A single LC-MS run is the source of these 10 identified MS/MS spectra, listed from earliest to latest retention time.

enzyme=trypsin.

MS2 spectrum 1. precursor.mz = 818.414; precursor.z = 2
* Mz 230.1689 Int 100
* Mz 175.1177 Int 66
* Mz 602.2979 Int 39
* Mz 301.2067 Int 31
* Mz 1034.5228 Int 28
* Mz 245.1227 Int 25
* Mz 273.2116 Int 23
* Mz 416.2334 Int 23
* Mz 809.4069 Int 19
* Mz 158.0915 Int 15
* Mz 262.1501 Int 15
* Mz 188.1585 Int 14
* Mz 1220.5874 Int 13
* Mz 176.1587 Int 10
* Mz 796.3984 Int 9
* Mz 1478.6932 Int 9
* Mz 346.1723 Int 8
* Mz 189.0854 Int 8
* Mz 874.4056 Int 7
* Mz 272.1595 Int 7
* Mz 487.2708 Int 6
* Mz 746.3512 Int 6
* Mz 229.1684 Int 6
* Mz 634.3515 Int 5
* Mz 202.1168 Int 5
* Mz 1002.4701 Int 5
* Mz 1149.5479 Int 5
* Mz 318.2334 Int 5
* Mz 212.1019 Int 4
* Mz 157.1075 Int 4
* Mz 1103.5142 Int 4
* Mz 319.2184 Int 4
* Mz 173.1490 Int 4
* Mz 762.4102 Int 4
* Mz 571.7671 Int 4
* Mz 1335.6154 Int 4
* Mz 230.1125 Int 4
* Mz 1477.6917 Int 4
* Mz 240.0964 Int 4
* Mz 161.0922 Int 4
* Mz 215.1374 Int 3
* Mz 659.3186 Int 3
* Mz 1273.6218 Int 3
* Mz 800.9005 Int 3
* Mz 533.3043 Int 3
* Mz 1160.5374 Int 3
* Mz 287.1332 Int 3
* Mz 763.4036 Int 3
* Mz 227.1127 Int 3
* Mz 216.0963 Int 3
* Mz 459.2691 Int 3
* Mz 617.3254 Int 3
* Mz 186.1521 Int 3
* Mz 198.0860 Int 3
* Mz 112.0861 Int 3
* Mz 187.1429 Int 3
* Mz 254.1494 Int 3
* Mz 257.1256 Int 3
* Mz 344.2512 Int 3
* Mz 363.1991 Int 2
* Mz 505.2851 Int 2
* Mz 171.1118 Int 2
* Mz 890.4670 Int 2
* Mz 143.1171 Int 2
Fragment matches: 175.12 y1 +R; 262.15 y2 +S; 363.20 y3 +T; 533.30 y5 +GL; 634.35 y6 +T; 762.41 y7 +Q; 890.47 y8 +Q; 1034.52 y10 +GS; 1149.55 y11 +D; 1220.59 y12 +A; 1335.62 y13 +D; 301.21 b1 +[TMT6plex]-A; 416.23 b2 +D; 487.27 b3 +A; 602.30 b4 +D; 659.32 b5 +G; 746.35 b6 +S; 874.41 b7 +Q; 1002.47 b8 +Q; 1103.51 b9 +T; 1160.54 b10 +G; 1273.62 b11 +L; 157.11 y1-H2O; 158.09 y1-NH3; 245.12 y2-NH3; 346.17 y3-NH3; 617.33 y6-NH3; 273.21 a1; 809.41 precursor-H2O++; 143.12 internal-GL-CO; 161.09 internal-TS-CO; 171.11 internal-GL; 187.14 internal-LT-CO; 189.09 internal-TS; 198.09 internal-SQ-H2O; 202.12 internal-QT-CO; 212.10 internal-QT-H2O; 215.14 internal-LT; 216.10 internal-SQ; 230.11 internal-QT; 254.15 internal-TGL-H2O; 257.13 internal-QQ; 272.16 internal-TGL; 287.13 internal-QTG; 112.09 imm R-NH3; 230.17 intact tag
Candidate peptides: {"[TMT6plex]-ADADGSQQTGLTSR": "99%"}
Modified residues: a TMT 6/10/11-plex tag on the N-terminus
Molecular formula: C62[13C]4H111N20[15N]O27
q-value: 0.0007
Stretches of unproven order: none

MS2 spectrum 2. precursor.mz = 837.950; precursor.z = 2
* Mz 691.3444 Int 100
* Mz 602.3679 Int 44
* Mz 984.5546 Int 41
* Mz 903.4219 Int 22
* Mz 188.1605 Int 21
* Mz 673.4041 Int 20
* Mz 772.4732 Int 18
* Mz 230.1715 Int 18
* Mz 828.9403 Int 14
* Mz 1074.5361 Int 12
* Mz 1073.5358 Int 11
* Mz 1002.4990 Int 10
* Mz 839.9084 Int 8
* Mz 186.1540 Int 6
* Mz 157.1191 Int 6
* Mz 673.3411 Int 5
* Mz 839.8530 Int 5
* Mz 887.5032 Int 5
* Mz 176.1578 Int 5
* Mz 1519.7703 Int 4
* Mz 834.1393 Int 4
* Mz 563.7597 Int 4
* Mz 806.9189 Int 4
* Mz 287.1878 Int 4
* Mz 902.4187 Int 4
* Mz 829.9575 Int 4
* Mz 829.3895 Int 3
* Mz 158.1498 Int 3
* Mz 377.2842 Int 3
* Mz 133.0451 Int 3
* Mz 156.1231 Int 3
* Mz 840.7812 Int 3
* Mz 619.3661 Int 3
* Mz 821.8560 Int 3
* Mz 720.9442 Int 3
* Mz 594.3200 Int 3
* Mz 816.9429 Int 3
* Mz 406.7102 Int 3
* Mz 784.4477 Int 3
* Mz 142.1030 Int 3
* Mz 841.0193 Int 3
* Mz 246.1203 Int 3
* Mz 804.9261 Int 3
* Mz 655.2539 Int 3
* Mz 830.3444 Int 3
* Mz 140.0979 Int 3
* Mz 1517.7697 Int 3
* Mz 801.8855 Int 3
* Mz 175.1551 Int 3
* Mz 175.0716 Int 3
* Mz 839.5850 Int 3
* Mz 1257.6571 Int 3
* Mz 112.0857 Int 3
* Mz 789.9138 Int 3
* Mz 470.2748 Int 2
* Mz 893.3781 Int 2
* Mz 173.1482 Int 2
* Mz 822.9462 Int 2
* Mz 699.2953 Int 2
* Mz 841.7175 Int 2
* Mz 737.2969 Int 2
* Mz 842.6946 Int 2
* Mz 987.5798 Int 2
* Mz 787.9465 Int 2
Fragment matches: 602.37 y3 +PEK[TMT6plex]; 673.40 y4 +A; 772.47 y5 +V; 887.50 y6 +D; 984.55 y7 +P; 1257.66 y10 +ASD; 691.34 b5; 903.42 b7 +PD; 1002.50 b8 +V; 1073.54 b9 +A; 673.34 b5-H2O; 828.94 precursor-H2O++; 230.17 intact tag; 1074.54 b9 M+1
Candidate peptides: {"[TMT6plex]-TSASDPDVAPEK[TMT6plex]": "99%"}
Modified residues: a TMT 6/10/11-plex tag on the N-terminus and a TMT 6/10/11-plex tag on K12
Molecular formula: C66[13C]8H121N15[15N]2O26
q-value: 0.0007
Stretches of unproven order: T1-S2, A3-D5, P10-K12

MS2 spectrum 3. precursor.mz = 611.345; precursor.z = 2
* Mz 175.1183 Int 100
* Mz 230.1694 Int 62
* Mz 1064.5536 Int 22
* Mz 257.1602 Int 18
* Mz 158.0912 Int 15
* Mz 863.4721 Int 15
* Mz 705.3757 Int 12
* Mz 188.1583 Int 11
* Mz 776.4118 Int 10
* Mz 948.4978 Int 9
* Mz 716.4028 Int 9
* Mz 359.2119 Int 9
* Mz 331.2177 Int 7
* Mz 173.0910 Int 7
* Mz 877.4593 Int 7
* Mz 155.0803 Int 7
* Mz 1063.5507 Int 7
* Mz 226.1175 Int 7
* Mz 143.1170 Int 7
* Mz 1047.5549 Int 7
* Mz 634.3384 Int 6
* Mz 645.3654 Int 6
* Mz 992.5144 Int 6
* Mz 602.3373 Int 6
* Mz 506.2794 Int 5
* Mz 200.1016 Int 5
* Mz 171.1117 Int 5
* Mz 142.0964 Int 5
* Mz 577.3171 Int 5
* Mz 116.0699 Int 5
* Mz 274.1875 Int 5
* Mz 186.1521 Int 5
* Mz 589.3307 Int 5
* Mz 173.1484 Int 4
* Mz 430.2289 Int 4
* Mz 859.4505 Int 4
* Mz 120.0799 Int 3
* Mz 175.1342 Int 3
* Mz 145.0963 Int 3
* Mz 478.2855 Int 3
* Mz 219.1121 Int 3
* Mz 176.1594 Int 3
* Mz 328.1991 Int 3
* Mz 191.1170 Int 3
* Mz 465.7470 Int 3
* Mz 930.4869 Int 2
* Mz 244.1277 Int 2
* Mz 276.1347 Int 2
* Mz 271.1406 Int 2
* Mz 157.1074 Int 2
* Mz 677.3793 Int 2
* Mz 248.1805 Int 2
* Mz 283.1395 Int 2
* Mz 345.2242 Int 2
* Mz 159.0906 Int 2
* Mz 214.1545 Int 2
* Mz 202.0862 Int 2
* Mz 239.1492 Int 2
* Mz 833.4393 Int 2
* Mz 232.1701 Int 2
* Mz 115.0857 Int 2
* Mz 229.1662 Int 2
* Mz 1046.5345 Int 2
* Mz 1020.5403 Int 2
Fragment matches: 175.12 y1 +R; 274.19 y2 +V; 345.22 y3 +A; 645.37 y7; 716.40 y8 +A; 863.47 y9 +F; 359.21 b1 +[TMT6plex]-E; 506.28 b2 +F; 577.32 b3 +A; 634.34 b4 +G; 705.38 b5 +A; 776.41 b6 +A; 877.46 b7 +T; 948.50 b8 +A; 1047.55 b9 +V; 157.11 y1-H2O; 158.09 y1-NH3; 257.16 y2-NH3; 328.20 y3-NH3; 859.45 b7-H2O; 930.49 b8-H2O; 331.22 a1; 478.29 a2; 677.38 a5; 602.34 precursor-H2O++; 143.12 internal-AV-CO; 145.10 internal-AT-CO; 155.08 internal-AT-H2O; 171.11 internal-AV; 173.09 internal-AT; 191.12 internal-FA-CO; 200.10 internal-AGA; 219.11 internal-FA; 226.12 internal-AAT-H2O; 244.13 internal-AAT; 271.14 internal-AGAA; 276.13 internal-FAG; 120.08 imm F; 230.17 intact tag
Candidate peptides: {"[TMT6plex]-EFAGAATAVR": "99%"}
Modified residues: a TMT 6/10/11-plex tag on the N-terminus
Molecular formula: C51[13C]4H89N14[15N]O16
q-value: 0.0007
Stretches of unproven order: none

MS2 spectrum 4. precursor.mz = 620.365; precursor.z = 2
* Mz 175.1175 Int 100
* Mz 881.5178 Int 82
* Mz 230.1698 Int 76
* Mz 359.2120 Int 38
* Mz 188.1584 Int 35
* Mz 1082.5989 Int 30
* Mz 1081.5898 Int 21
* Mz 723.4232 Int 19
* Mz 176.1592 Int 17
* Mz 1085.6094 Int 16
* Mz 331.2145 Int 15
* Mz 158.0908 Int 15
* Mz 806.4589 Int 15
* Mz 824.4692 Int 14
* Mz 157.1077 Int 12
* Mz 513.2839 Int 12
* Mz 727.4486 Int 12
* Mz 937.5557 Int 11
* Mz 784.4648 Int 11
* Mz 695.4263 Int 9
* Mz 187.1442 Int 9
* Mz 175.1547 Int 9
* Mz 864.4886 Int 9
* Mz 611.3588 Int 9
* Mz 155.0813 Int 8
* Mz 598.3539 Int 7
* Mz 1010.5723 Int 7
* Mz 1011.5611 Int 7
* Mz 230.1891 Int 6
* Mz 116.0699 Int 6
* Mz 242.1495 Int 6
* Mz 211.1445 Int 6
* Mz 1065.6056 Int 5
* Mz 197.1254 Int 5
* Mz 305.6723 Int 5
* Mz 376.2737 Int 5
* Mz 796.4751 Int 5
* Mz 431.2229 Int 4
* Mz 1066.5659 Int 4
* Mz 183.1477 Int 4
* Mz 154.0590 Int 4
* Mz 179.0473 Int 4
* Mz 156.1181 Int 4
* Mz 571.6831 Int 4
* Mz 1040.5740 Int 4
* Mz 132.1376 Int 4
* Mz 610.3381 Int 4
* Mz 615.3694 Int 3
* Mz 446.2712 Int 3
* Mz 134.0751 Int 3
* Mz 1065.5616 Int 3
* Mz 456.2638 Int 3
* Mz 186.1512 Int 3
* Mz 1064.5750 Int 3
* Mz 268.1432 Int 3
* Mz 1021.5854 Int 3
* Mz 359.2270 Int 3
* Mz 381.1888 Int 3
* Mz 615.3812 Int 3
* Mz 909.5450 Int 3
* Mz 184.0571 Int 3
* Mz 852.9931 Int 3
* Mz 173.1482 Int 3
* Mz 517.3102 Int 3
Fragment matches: 175.12 y1 +R; 517.31 y4 +TLQ; 727.45 y6 +PL; 784.46 y7 +G; 881.52 y8 +P; 359.21 b1 +[TMT6plex]-E; 456.26 b2 +P; 513.28 b3 +G; 610.34 b4 +P; 723.42 b5 +L; 824.47 b6 +T; 937.56 b7 +L; 1065.61 b8 +Q; 157.11 y1-H2O; 158.09 y1-NH3; 864.49 y8-NH3; 806.46 b6-H2O; 331.21 a1; 695.43 a5; 796.48 a6; 611.36 precursor-H2O++; 155.08 internal-PG; 183.15 internal-PL-CO; 211.14 internal-PL; 242.15 internal-LQ; 230.17 intact tag
Candidate peptides: {"[TMT6plex]-EPGPLTLQR": "99%"}
Modified residues: a TMT 6/10/11-plex tag on the N-terminus
Molecular formula: C52[13C]4H95N14[15N]O16
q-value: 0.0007
Stretches of unproven order: none

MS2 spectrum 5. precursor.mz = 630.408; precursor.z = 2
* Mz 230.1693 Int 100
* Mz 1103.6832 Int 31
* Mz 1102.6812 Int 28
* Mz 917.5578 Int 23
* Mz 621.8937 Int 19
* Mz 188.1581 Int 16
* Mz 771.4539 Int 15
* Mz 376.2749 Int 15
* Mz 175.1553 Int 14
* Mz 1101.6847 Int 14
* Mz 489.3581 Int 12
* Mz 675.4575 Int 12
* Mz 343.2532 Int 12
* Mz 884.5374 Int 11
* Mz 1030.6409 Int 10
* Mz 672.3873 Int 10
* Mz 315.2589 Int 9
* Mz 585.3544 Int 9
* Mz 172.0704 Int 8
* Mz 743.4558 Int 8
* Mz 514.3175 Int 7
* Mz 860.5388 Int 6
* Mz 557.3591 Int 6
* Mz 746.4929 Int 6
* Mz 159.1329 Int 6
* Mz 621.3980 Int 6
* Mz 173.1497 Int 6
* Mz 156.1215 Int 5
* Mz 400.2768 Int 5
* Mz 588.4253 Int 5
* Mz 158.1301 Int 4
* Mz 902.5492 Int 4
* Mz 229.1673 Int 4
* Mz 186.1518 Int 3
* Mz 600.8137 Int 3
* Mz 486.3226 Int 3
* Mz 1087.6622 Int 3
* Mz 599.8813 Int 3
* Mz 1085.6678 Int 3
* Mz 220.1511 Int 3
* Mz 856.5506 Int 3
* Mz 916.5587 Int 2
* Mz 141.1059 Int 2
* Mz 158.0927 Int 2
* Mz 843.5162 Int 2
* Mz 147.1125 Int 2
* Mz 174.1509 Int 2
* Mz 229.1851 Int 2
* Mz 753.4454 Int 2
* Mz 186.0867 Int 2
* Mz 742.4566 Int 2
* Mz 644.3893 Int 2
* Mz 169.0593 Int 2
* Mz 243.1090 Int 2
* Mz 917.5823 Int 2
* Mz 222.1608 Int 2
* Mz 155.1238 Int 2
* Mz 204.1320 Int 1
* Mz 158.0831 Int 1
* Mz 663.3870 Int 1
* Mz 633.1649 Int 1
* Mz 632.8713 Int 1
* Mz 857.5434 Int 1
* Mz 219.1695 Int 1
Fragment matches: 376.27 y1 +K[TMT6plex]; 489.36 y2 +I; 588.43 y3 +V; 675.46 y4 +S; 746.49 y5 +A; 860.54 y6 +N; 917.56 y7 +G; 343.25 b1 +[TMT6plex]-I; 400.28 b2 +G; 514.32 b3 +N; 585.35 b4 +A; 672.39 b5 +S; 771.45 b6 +V; 884.54 b7 +I; 843.52 y6-NH3; 753.45 b6-H2O; 315.26 a1; 486.32 a3; 557.36 a4; 644.39 a5; 743.46 a6; 621.40 precursor-H2O++; 621.89 precursor-NH3++; 243.11 internal-GNA; 230.17 intact tag
Candidate peptides: {"[TMT6plex]-IGNASVIK[TMT6plex]": "99%"}
Modified residues: a TMT 6/10/11-plex tag on the N-terminus and a TMT 6/10/11-plex tag on K8
Molecular formula: C51[13C]8H104N12[15N]2O15
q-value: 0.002
Stretches of unproven order: none

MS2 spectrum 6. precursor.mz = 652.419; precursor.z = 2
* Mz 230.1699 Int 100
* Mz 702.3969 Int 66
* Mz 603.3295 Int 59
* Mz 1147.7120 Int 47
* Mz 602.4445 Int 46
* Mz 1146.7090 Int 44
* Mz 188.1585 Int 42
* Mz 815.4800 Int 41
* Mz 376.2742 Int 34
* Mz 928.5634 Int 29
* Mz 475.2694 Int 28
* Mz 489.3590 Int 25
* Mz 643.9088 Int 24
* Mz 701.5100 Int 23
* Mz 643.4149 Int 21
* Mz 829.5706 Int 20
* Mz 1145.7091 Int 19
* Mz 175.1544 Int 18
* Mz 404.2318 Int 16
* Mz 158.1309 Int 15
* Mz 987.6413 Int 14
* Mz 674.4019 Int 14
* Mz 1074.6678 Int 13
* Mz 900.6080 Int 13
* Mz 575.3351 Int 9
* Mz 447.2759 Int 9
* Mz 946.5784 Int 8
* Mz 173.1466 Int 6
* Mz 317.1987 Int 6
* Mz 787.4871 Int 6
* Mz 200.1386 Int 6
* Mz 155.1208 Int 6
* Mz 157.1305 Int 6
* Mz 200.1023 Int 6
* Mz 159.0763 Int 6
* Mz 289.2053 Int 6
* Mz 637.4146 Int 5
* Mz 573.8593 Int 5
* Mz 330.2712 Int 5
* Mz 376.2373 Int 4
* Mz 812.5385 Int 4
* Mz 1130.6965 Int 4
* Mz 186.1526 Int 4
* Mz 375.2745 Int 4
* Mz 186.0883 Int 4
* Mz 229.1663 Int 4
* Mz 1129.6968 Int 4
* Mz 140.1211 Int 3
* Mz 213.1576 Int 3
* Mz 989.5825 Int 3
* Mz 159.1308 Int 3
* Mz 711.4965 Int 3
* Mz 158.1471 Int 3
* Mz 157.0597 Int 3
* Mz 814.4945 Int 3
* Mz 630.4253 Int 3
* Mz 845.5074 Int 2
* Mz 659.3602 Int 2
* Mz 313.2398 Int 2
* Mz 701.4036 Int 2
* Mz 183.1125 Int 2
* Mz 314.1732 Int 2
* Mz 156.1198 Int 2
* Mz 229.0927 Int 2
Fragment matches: 376.27 y1 +K[TMT6plex]; 489.36 y2 +L; 602.44 y3 +L; 701.51 y4 +V; 829.57 y5 +Q; 900.61 y6 +A; 987.64 y7 +S; 317.20 b1 +[TMT6plex]-S; 404.23 b2 +S; 475.27 b3 +A; 603.33 b4 +Q; 702.40 b5 +V; 815.48 b6 +L; 928.56 b7 +L; 812.54 y5-NH3; 289.21 a1; 376.24 a2; 447.28 a3; 575.34 a4; 674.40 a5; 787.49 a6; 643.41 precursor-H2O++; 643.91 precursor-NH3++; 159.08 internal-SA; 200.10 internal-AQ; 213.16 internal-VL; 230.17 intact tag
Candidate peptides: {"[TMT6plex]-SSAQVLLK[TMT6plex]": "99%"}
Modified residues: a TMT 6/10/11-plex tag on the N-terminus and a TMT 6/10/11-plex tag on K8
Molecular formula: C53[13C]8H108N12[15N]2O16
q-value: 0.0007
Stretches of unproven order: none

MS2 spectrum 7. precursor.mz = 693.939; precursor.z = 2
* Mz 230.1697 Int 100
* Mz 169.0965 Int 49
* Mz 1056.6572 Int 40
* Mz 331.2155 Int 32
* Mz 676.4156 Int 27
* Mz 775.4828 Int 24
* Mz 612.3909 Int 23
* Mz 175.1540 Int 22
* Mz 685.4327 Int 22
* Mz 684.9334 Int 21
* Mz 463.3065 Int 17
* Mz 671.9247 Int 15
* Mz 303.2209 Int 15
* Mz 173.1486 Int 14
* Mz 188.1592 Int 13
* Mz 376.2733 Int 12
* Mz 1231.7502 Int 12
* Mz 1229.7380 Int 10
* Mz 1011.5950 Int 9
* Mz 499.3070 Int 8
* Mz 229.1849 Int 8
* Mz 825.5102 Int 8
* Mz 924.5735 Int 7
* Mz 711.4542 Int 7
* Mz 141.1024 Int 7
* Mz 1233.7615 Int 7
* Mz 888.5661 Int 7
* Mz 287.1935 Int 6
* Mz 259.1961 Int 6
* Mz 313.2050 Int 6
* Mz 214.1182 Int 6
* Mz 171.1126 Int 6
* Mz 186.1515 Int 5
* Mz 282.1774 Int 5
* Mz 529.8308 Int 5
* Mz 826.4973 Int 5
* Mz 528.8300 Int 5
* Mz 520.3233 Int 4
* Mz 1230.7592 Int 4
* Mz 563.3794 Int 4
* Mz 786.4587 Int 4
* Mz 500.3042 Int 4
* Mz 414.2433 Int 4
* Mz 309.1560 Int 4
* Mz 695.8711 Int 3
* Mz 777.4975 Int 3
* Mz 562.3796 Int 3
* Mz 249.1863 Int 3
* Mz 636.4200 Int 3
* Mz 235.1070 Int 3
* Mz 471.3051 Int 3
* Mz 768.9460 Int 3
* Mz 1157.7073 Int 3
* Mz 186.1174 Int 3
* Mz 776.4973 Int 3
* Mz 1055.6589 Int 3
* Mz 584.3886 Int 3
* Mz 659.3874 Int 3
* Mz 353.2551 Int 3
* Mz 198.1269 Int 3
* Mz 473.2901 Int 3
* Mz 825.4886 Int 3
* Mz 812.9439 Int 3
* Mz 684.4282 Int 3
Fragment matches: 376.27 y1 +K[TMT6plex]; 463.31 y2 +S; 562.38 y3 +V; 676.42 y4 +N; 775.48 y5 +V; 888.57 y6 +I; 1056.66 y8 +PA; 528.83 y8++; 331.22 b1 +[TMT6plex]-T; 499.31 b3 +PA; 612.39 b4 +I; 711.45 b5 +V; 825.51 b6 +N; 924.57 b7 +V; 1011.60 b8 +S; 659.39 y4-NH3; 520.32 y8-NH3++; 303.22 a1; 471.31 a3; 684.93 precursor-H2O++; 685.43 precursor-NH3++; 141.10 internal-PA-CO; 169.10 internal-PA; 214.12 internal-VN; 282.18 internal-PAI; 230.17 intact tag
Candidate peptides: {"[TMT6plex]-TPAIVNVSK[TMT6plex]": "99%"}
Modified residues: a TMT 6/10/11-plex tag on the N-terminus and a TMT 6/10/11-plex tag on K9
Molecular formula: C57[13C]8H113N13[15N]2O17
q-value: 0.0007
Stretches of unproven order: P2-A3

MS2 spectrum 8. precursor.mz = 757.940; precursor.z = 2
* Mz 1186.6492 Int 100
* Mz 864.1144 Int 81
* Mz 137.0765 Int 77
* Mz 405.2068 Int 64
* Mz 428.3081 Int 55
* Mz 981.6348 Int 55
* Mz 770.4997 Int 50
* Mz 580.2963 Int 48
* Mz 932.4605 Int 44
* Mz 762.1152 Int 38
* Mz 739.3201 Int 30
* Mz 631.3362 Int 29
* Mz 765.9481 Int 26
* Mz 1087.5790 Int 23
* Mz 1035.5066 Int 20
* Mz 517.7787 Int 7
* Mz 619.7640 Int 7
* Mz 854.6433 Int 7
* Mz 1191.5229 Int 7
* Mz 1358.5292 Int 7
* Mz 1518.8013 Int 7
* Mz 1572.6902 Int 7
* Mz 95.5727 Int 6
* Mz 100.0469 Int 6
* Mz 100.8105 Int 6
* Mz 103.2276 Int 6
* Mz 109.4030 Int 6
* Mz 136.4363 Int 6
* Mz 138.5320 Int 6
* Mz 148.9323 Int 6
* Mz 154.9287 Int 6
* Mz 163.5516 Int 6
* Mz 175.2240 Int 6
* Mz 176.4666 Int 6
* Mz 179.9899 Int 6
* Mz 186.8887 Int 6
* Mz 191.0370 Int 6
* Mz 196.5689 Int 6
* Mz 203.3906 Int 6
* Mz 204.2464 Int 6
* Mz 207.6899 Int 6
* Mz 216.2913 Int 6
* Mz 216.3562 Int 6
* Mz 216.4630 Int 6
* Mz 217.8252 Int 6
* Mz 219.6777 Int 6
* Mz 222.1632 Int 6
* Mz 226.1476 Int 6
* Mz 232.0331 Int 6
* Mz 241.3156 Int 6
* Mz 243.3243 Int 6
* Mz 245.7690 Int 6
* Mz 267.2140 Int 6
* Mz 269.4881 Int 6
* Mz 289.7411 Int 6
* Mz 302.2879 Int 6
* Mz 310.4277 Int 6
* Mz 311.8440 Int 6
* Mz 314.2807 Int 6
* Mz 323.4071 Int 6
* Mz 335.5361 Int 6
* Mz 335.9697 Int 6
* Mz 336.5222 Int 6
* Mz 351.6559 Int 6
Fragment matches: 405.21 y3 +ETR; 1087.58 y10; 1186.65 y11 +V; 428.31 b2 +[TMT6plex]-VV; 981.63 b8
Candidate peptides: {"[TMT6plex]-VVIALNAAEETR": "85%"}
Modified residues: a TMT 6/10/11-plex tag on the N-terminus
Molecular formula: C63[13C]4H116N17[15N]O21
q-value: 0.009
Stretches of unproven order: I3-A8, E10-R12

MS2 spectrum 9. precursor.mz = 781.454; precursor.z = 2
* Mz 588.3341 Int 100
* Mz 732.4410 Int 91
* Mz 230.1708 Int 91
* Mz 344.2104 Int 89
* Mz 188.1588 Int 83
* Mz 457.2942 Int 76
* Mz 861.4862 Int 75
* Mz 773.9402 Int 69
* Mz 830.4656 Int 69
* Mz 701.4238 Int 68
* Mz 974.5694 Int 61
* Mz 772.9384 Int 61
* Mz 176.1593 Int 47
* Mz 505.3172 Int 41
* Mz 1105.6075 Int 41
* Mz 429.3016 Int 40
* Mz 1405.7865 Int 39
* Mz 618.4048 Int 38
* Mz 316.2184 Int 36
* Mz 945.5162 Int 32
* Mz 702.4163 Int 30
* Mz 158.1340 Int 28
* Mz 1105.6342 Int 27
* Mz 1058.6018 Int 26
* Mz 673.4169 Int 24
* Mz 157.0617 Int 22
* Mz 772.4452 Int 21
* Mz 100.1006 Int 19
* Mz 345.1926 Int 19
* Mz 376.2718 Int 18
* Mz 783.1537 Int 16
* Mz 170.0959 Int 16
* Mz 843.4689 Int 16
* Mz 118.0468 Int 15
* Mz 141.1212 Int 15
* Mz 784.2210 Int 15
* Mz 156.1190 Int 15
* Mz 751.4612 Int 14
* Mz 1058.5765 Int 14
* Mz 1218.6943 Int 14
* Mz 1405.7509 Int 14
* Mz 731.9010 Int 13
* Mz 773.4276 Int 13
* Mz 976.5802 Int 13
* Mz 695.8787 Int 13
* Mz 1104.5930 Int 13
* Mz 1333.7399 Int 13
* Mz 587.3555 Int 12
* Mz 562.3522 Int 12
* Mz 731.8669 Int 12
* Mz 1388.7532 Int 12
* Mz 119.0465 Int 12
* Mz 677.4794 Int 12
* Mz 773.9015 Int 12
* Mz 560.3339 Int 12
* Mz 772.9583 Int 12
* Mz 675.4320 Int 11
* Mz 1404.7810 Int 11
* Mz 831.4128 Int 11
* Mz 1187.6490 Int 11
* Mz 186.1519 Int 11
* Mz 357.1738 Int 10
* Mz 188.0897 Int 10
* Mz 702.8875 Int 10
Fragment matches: 376.27 y1 +K[TMT6plex]; 505.32 y2 +E; 618.40 y3 +I; 732.44 y4 +N; 861.49 y5 +E; 974.57 y6 +I; 1105.61 y7 +M; 1218.69 y8 +I; 344.21 b1 +[TMT6plex]-N; 457.29 b2 +I; 588.33 b3 +M; 701.42 b4 +I; 830.47 b5 +E; 843.47 y5-H2O; 316.22 a1; 429.30 a2; 560.33 a3; 772.45 precursor-H2O++; 772.94 precursor-NH3++; 357.17 internal-IEN; 230.17 intact tag
Candidate peptides: {"[TMT6plex]-NIMIENIEK[TMT6plex]": "99%"}
Modified residues: a TMT 6/10/11-plex tag on the N-terminus and a TMT 6/10/11-plex tag on K9
Molecular formula: C63[13C]8H122N14[15N]2O20S
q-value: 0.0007
Stretches of unproven order: none

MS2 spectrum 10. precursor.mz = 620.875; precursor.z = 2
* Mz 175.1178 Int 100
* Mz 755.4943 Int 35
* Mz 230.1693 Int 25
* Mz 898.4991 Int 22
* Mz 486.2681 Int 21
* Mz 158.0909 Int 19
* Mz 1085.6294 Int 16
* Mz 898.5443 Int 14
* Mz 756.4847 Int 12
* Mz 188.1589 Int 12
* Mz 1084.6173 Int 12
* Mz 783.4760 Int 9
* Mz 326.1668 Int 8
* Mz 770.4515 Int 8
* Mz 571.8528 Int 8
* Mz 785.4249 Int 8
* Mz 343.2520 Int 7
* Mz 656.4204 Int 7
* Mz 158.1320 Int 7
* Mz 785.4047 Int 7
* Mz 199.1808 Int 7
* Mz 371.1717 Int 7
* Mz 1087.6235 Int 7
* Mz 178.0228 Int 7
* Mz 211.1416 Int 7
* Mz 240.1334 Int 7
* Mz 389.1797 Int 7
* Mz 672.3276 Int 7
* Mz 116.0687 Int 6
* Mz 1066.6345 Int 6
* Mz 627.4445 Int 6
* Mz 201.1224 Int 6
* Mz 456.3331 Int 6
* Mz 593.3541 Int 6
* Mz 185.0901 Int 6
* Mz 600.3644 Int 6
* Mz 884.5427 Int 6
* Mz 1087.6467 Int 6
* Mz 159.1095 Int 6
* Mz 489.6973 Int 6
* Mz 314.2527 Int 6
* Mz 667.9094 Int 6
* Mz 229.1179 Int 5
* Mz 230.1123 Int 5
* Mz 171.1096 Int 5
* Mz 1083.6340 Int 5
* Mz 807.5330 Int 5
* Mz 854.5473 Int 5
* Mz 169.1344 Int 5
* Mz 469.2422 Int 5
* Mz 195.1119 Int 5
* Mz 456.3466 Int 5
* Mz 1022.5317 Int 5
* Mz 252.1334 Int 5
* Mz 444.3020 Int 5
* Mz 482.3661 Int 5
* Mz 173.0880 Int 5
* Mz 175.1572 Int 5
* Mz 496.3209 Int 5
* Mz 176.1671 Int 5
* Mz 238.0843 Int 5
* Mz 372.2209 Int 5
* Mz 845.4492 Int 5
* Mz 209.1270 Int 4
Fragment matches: 175.12 y1 +R; 486.27 y4 +VPD; 672.33 y6 +GE; 785.42 y7 +L; 898.50 y8 +L; 343.25 b1 +[TMT6plex]-L; 456.33 b2 +L; 755.49 b5 +LGE; 854.55 b6 +V; 1066.63 b8 +PD; 158.09 y1-NH3; 469.24 y4-NH3; 230.17 intact tag
Candidate peptides: {"[TMT6plex]-LLLGEVPDR": "98%"}
Modified residues: a TMT 6/10/11-plex tag on the N-terminus
Molecular formula: C53[13C]4H98N13[15N]O16
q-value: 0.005
Stretches of unproven order: G4-E5, P7-D8